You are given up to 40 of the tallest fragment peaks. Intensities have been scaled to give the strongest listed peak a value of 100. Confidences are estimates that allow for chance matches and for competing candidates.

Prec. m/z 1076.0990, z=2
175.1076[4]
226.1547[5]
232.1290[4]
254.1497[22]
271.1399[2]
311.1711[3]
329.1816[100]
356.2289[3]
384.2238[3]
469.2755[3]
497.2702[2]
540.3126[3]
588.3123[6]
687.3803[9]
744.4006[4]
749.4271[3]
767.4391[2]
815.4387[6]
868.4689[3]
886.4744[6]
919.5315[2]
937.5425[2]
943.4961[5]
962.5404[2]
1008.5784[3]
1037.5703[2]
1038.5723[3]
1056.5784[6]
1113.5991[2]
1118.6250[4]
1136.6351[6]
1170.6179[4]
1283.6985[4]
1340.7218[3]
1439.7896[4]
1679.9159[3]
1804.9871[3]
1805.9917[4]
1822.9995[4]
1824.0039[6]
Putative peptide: AAQFGLVGAAGLGGLGVGGLGVPGVG 99%
PTMs: none
Elemental formula: C97H159N27O28
Intensity explained: 81%
Bonds covered: 16 of 25
Measured neutral mass: 2150.183 Da
Peptide ends: one end was not made by the enzyme
Residues whose order the peaks leave open: A1-Q3, F4-L6, G18-V22, V25-G26
Peak identities:
175.1076: y2+
232.1290: y3+
329.1816: y4+
271.1399: b3+
588.3123: b6+
687.3803: b7+
744.4006: b8+
815.4387: b9+
886.4744: b10+
943.4961: b11+
1056.5784: b12+
1113.5991: b13+
1170.6179: b14+
1283.6985: b15+
1340.7218: b16+
1439.7896: b17+
1822.9995: b22+
311.1711: y4-H2O+
868.4689: b10-H2O+
1038.5723: b12-H2O+
1804.9871: b22-H2O+
1805.9917: b22-NH3+
254.1497: internal-GVP
1824.0039: b22+ isotope

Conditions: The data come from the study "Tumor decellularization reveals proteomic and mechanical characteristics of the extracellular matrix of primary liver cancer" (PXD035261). The sample was taken from Homo sapiens. The proteins were cleaved with trypsin. Spectra from Orbitrap Fusion Lumos, fragmentation method HCD.